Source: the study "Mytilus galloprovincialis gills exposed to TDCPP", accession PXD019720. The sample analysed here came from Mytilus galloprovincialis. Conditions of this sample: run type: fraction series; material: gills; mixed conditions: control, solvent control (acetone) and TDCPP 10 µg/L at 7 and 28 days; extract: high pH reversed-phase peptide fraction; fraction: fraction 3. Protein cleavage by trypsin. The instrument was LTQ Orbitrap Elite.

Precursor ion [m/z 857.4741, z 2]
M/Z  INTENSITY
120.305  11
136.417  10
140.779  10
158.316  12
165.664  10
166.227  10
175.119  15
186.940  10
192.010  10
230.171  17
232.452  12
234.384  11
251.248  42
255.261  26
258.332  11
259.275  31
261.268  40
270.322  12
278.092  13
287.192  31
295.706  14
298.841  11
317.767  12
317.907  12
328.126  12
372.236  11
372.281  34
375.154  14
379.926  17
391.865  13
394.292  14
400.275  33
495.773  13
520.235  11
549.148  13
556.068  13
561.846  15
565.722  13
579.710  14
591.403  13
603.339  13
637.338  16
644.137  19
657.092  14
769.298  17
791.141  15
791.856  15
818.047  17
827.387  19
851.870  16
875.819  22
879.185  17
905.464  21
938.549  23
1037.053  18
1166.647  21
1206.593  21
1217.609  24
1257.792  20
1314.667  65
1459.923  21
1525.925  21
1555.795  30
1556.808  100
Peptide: (+229.16)-GLPAGLAEVEMIER, probability 90%
Formula: C72[13C]4H129N18[15N]O23S | Error: +0.1 ppm | Share of listed intensity explained: 21% | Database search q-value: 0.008 | Taxon: Mytilus galloprovincialis | Measured neutral mass: 1712.934 Da
Identified fragments:
175.119  y1
1217.609  y11
1314.667  y12
287.192  b1
400.275  b2
938.549  b8
1166.647  b10
372.281  a2
230.171  whole tag